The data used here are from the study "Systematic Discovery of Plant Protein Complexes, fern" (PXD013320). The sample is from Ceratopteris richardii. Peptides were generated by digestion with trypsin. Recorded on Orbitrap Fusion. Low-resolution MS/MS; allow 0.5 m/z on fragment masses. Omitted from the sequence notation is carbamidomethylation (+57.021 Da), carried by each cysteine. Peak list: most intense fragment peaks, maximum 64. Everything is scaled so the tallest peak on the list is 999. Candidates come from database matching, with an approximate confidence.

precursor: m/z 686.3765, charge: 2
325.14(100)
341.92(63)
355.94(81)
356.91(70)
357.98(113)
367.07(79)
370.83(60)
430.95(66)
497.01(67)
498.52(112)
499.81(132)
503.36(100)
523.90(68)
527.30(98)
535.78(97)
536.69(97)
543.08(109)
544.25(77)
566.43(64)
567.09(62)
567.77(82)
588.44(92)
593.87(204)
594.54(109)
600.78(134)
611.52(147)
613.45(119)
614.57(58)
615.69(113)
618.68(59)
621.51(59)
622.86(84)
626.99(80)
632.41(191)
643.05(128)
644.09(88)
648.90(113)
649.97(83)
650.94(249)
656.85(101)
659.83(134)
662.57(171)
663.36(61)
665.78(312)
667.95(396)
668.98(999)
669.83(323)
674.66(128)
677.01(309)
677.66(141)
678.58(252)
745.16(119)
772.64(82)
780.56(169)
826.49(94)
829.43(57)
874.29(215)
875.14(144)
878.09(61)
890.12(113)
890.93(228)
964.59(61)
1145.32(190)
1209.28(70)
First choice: LISAIETTQGNPK (fairly high, 90%)
Mass error: -1.5 ppm | Matched intensity: 15% | Source protein: Thylakoid lumenal 17.9 kDa protein, chloroplastic (KP509_09G053800, A0A8T2U6X4) | Position in protein: 132-144 | Taxon: Ceratopteris richardii | Order not shown by the fragments: S3-I5, Q9-G10, N11-K13
Fragment ions: {"357.98": "y3", "543.08": "y5", "745.16": "y7", "874.29": "y8", "1145.32": "y11", "829.43": "b8", "367.07": "b4-H2O", "677.01": "precursor-H2O++", "875.14": "y8 M+1"}